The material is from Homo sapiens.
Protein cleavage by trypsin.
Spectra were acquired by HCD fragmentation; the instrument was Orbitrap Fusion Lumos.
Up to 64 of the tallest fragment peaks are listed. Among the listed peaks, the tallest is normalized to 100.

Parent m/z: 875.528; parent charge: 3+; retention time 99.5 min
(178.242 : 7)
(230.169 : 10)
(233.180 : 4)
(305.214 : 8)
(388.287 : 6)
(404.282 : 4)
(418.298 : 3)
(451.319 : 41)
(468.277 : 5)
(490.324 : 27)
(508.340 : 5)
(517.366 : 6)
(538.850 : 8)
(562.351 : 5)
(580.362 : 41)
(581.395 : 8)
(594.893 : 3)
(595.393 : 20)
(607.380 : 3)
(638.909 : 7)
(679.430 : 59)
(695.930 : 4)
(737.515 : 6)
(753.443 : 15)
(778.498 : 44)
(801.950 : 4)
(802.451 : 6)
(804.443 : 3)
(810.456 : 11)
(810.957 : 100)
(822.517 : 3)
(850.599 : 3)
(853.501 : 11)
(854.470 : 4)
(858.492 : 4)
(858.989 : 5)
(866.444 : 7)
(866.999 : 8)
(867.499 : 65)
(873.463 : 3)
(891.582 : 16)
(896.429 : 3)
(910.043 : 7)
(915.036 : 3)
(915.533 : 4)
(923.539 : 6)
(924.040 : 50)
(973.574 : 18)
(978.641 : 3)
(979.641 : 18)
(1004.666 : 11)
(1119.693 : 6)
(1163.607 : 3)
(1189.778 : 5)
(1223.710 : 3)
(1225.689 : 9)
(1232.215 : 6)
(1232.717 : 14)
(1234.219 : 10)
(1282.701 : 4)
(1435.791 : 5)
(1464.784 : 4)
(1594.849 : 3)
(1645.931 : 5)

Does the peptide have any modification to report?
Yes, this peptide has a TMTpro tag on the N-terminus, a TMTpro tag on K1 and a TMTpro tag on K15.

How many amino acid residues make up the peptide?
15 residues.

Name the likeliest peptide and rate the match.
[TMTpro]-K[TMTpro]LEPISNDDLLVVEK[TMTpro]
ID confidence: high

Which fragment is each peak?
  305.214 whole tag
  451.319 y1
  490.324 b3++
  538.850 b4++
  562.351 y2-H2O
  580.362 y2
  595.393 b5++
  638.909 b6++
  679.430 y3
  695.930 b7++
  737.515 b1
  753.443 b8++
  778.498 y4
  801.950 b9-H2O++
  802.451 b9-NH3++
  810.957 b9++
  850.599 b2
  858.492 b10-H2O++
  858.989 b10-NH3++
  867.499 b10++
  891.582 y5
  915.036 b11-H2O++
  915.533 b11-NH3++
  924.040 b11++
  973.574 b12++
  979.641 b3
  1004.666 y6
  1119.693 y7
  1189.778 b5
  1435.791 y10
  1645.931 y12

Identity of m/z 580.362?
The signal at m/z 580.362 corresponds to y2, namely the last 2 residues (EK), charge 1+.

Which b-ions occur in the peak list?
b1, b2, b3, b4, b5, b6, b7, b8, b9, b10, b11 and b12.

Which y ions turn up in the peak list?
y1, y2, y3, y4, y5, y6, y7, y10 and y12.